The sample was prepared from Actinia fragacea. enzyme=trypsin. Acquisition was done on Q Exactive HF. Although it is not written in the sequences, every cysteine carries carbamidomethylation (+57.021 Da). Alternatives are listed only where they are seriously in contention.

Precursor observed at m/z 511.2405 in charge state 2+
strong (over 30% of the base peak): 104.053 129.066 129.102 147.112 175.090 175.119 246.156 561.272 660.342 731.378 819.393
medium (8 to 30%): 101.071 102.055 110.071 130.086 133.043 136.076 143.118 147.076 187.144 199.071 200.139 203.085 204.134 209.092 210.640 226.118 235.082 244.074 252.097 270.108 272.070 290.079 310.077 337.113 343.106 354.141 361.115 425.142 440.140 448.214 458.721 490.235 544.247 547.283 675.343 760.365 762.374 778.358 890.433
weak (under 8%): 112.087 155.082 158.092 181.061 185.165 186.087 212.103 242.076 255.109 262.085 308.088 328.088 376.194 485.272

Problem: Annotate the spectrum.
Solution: 175.119 = y1 +R | 246.156 = y2 +A | 448.214 = y4 +SD | 547.283 = y5 +V | 675.343 = y6 +Q | 762.374 = y7 +S | 819.393 = y8 +G | 890.433 = y9 +A | 203.085 = b2 +MA | 158.092 = y1-NH3 | 175.090 = a2 | 101.071 = Q immonium | 104.053 = M immonium | 112.087 = R-NH3 immonium

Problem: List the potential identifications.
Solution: MAGSQVSDAR
ID confidence: very high
Also possible: none close

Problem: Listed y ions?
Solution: y1, y2, y4, y5, y6, y7, y8 and y9.

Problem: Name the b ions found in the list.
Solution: b2.